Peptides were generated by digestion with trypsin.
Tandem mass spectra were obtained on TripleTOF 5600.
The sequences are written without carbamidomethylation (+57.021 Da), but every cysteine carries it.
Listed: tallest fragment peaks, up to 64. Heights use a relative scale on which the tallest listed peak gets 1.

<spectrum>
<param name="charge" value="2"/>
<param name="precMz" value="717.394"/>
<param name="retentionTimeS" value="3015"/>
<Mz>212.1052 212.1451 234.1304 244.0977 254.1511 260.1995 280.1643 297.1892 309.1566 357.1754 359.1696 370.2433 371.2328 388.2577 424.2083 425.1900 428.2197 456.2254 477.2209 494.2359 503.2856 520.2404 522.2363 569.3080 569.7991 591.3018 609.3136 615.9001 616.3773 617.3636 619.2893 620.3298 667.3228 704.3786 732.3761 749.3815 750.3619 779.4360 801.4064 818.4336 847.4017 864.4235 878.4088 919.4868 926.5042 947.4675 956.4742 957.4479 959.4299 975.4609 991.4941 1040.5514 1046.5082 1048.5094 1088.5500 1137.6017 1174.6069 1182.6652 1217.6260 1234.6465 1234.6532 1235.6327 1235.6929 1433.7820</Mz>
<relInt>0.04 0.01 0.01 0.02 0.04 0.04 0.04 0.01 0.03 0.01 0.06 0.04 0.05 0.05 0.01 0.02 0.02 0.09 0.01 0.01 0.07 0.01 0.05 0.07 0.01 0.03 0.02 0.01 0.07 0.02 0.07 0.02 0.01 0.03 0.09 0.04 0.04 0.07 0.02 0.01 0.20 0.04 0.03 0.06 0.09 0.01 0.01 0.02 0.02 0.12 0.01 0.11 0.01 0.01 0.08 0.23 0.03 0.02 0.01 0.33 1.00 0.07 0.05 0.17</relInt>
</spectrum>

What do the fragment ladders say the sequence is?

The precursor at m/z 717.394, charge 2+, has a neutral mass of 1432.773 Da.

y ions, from the C-terminus, starting at water plus a proton (19.018):
y2 260.1995: +241.1817 = a mass that would fit K + L/I
y3 388.2577: +128.0582 = Q
y4 503.2856: +115.0279 = D
y5 616.3773: +113.0917 = L/I
y6 779.4360: +163.0587 = Y
y7 926.5042: +147.0682 = F
y8 1040.5514: +114.0472 = N
y9 1137.6017: +97.0503 = P
y10 1234.6465: +97.0448 = P
Going from the last y ion to the whole peptide (MH+): 199.13 = a mass that would fit A + K

b series read N-terminus first; origin at a proton (1.007):
b(n) 297.1892: +296.1819 = a gap of unknown composition
b(n) 818.4336: +521.2444 = a gap of unknown composition
b(n) 1174.6069: +356.1733 = a gap of unknown composition
What is left from the last b ion to MH+ less water: 241.16 = a mass that would fit K + L/I

That gives (199.13 Da)PPNFYLDQ(241.1817 Da); these steps do not settle the rest. Each L may be isoleucine.

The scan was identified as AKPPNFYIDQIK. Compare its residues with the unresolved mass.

The gap of 199.13 is AK, calculated 199.132.
The gap of 241.1817 is IK, calculated 241.179.
Peptide mass: 1432.771 Da (calculated).

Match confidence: firm
Peak assignments: y2+ 260.1995, b3-NH3+ 280.1643, b3+ 297.1892, internal PPN 309.1566, y3-NH3+ 371.2328, y3+ 388.2577, internal PPNF 456.2254, y4+ 503.2856, internal YIDQ 520.2404, internal PNFY 522.2363, y9++ 569.3080, y10-NH3++ 609.3136, y5+ 616.3773, internal PPNFY 619.2893, internal PPNFYI 732.3761, y6+ 779.4360, b7-NH3+ 801.4064, b7+ 818.4336, y7+ 926.5042, y8+ 1040.5514, y9+ 1137.6017, b10+ 1174.6069, y10-NH3+ 1217.6260, y10+ 1234.6465, parent+ 1433.7820